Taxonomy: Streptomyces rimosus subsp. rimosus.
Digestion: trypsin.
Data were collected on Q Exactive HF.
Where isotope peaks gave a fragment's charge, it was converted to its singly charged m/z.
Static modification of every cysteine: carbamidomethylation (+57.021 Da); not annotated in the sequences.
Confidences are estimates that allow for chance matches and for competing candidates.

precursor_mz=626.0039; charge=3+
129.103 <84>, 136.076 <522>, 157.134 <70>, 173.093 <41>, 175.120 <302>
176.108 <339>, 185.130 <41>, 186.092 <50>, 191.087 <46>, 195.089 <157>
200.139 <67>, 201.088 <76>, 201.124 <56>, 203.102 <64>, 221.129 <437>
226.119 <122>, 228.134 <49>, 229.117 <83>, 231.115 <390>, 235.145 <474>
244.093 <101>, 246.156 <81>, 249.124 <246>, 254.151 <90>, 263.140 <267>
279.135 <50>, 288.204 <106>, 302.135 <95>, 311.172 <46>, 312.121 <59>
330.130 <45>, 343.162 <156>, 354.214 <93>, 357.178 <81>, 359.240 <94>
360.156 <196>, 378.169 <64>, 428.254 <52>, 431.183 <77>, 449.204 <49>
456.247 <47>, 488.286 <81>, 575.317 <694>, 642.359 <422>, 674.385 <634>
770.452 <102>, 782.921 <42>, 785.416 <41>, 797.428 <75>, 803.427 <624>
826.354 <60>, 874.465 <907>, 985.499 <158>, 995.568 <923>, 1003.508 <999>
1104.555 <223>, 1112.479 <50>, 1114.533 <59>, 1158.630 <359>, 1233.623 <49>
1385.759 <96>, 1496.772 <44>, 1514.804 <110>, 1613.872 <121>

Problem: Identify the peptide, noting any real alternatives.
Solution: VYVENIYPQKPAGELR
Certainty: 0.99

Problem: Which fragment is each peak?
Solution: {"995.57": "y(9)", "136.08": "Y immonium", "235.15": "a(2)", "642.36": "y(6)", "1158.63": "y(10)", "175.12": "y(1)", "263.14": "b(2)", "343.16": "int VEN", "226.12": "int PAG", "1613.87": "y(14)", "1514.80": "y(13)", "288.20": "y(2)", "770.45": "y(7)", "1385.76": "y(12)", "354.21": "int PQK", "357.18": "int ENI", "456.25": "int VENI"}